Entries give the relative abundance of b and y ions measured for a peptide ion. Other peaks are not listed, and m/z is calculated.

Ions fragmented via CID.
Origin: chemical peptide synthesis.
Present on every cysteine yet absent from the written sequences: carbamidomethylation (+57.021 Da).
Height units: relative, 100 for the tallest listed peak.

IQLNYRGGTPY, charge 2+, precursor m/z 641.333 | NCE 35
242.150: 15 <b_2>, 279.134: 56 <y_2>, 355.234: 6 <b_3>
380.182: 4 <y_3>, 469.277: 3 <b_4>, 494.225: 4 <y_5>
502.270: 2 <b_9++>, 520.762: 3 <y_9++>, 550.796: 13 <b_10++>
584.791: 8 <y_10++>, 632.340: 33 <b_5>, 650.326: 7 <y_6>
788.441: 11 <b_6>, 813.389: 11 <y_7>, 845.463: 1 <b_7>
902.484: 8 <b_8>, 927.432: 26 <y_8>, 1003.532: 100 <b_9>
1040.516: 70 <y_9>, 1100.585: 1 <b_10>

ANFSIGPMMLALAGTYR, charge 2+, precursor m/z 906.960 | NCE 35
333.156: 1 <b_3>, 338.182: 2 <y_2>, 420.188: 3 <b_4>
439.230: 2 <y_3>, 496.251: 12 <y_4>, 498.271: 6 <y_9++>
533.272: 10 <b_5>, 567.289: 15 <y_5>, 590.293: 4 <b_6>
640.828: 1 <y_12++>, 680.373: 13 <y_6>, 697.370: 3 <y_13++>
740.886: 12 <y_14++>, 751.410: 14 <y_7>, 814.420: 32 <y_15++>
818.387: 2 <b_8>, 864.494: 9 <y_8>, 871.442: 2 <y_16++>
949.427: 2 <b_9>, 995.534: 6 <y_9>, 1062.511: 4 <b_10>
1133.548: 3 <b_11>, 1223.628: 32 <y_11>, 1246.632: 4 <b_12>
1280.649: 100 <y_12>, 1317.669: 5 <b_13>, 1374.691: 1 <b_14>
1393.733: 10 <y_13>, 1475.739: 1 <b_15>, 1480.765: 4 <y_14>

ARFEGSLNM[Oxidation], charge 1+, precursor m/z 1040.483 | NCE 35
375.214: 5 <b_3>, 393.180: 2 <y_3>, 504.257: 100 <b_4>
537.234: 3 <y_5>, 561.278: 5 <b_5>, 648.310: 7 <b_6>
666.276: 3 <y_6>, 761.394: 8 <b_7>, 813.345: 7 <y_7>
875.437: 74 <b_8>

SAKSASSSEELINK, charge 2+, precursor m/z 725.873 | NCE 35
261.156: 18 <y_2>, 287.171: 7 <b_3>, 374.203: 26 <b_4>
445.241: 17 <b_5>, 487.324: 19 <y_4>, 532.273: 10 <b_6>
539.275: 3 <y_10++>, 616.366: 12 <y_5>, 619.305: 7 <b_7>
646.838: 100 <y_12++>, 652.820: 2 <b_13++>, 682.357: 10 <y_13++>
706.337: 4 <b_8>, 745.409: 7 <y_6>, 832.441: 19 <y_7>
835.379: 7 <b_9>, 919.473: 35 <y_8>, 964.422: 15 <b_10>
1006.505: 66 <y_9>, 1077.506: 67 <b_11>, 1164.574: 99 <y_11>
1190.590: 35 <b_12>, 1292.669: 3 <y_12>, 1304.633: 9 <b_13>

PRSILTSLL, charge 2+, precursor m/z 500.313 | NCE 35
245.186: 18 <y_2>, 254.161: 3 <b_2>, 284.184: 5 <b_5++>
332.218: 15 <y_3>, 334.708: 7 <b_6++>, 341.193: 3 <b_3>
378.224: 38 <b_7++>, 433.266: 15 <y_4>, 434.766: 100 <b_8++>
454.277: 13 <b_4>, 546.350: 5 <y_5>, 567.361: 28 <b_5>
668.409: 34 <b_6>, 755.441: 56 <b_7>, 868.525: 39 <b_8>

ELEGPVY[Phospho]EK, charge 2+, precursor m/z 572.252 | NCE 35
243.134: 5 <b_2>, 276.155: 15 <y_2>, 358.157: 4 <y_5++>
372.177: 6 <b_3>, 386.667: 4 <y_6++>, 429.198: 2 <b_4>
451.189: 43 <y_7++>, 507.731: 2 <y_8++>, 519.185: 83 <y_3>
618.253: 4 <y_4>, 625.319: 2 <b_6>, 715.306: 37 <y_5>
772.328: 100 <y_6>, 868.349: 2 <b_7>, 901.370: 15 <y_7>
997.391: 2 <b_8>

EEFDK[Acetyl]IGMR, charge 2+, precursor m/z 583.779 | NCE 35
175.119: 3 <y_1>, 259.092: 2 <b_2>, 306.159: 11 <y_2>
363.181: 100 <y_3>, 381.202: 2 <y_6++>, 406.161: 1 <b_3>
454.737: 16 <y_7++>, 476.265: 34 <y_4>, 519.258: 2 <y_8++>
521.188: 2 <b_4>, 646.370: 9 <y_5>, 691.293: 4 <b_5>
761.397: 9 <y_6>, 804.377: 9 <b_6>, 861.399: 2 <b_7>
908.466: 12 <y_7>, 992.439: 2 <b_8>, 1037.508: 1 <y_8>

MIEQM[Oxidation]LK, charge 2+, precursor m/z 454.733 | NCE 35
245.132: 21 <b_2>, 260.197: 1 <y_2>, 374.174: 4 <b_3>
389.212: 4 <y_6++>, 407.232: 3 <y_3>, 535.291: 11 <y_4>
649.268: 1 <b_5>, 664.333: 100 <y_5>, 762.352: 3 <b_6>
777.417: 15 <y_6>

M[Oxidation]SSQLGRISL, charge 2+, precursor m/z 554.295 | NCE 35
219.134: 17 <y_2>, 235.075: 12 <b_2>, 322.107: 3 <b_3>
332.218: 5 <y_3>, 388.690: 8 <b_7++>, 393.745: 1 <y_7++>
437.261: 1 <y_8++>, 445.232: 24 <b_8++>, 450.165: 7 <b_4>
480.777: 3 <y_9++>, 488.748: 92 <b_9++>, 545.341: 100 <y_5>
563.249: 8 <b_5>, 620.271: 3 <b_6>, 658.425: 15 <y_6>
776.372: 14 <b_7>, 786.483: 11 <y_7>, 873.515: 12 <y_8>
889.456: 30 <b_8>, 960.547: 2 <y_9>, 976.488: 2 <b_9>

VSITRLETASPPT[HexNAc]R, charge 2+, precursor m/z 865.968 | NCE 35
401.239: 3 <b_4>, 529.796: 5 <b_10++>, 557.341: 40 <b_5>
576.299: 2 <y_3>, 578.322: 4 <b_11++>, 626.848: 3 <b_12++>
665.852: 9 <y_10++>, 670.425: 11 <b_6>, 673.352: 1 <y_4>
716.376: 11 <y_11++>, 760.384: 19 <y_5>, 772.918: 10 <y_12++>
778.912: 3 <b_13++>, 799.467: 78 <b_7>, 816.434: 13 <y_13++>
831.421: 13 <y_6>, 900.515: 6 <b_8>, 932.468: 100 <y_7>
971.552: 38 <b_9>, 1058.584: 43 <b_10>, 1061.511: 19 <y_8>
1174.595: 58 <y_9>, 1330.696: 2 <y_10>, 1431.744: 2 <y_11>
1556.817: 15 <b_13>

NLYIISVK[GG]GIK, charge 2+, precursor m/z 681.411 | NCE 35
228.134: 9 <b_2>, 260.197: 1 <y_2>, 317.218: 19 <y_3>
329.716: 1 <y_5++>, 373.232: 6 <y_6++>, 391.198: 78 <b_3>
429.774: 2 <y_7++>, 486.316: 2 <y_8++>, 504.282: 34 <b_4>
559.356: 36 <y_4>, 567.848: 45 <y_9++>, 617.366: 38 <b_5>
624.390: 13 <y_10++>, 658.425: 20 <y_5>, 704.398: 4 <b_6>
745.457: 81 <y_6>, 803.466: 4 <b_7>, 858.541: 100 <y_7>
971.625: 66 <y_8>, 1045.604: 11 <b_8>, 1102.625: 2 <b_9>
1134.688: 41 <y_9>, 1215.710: 17 <b_10>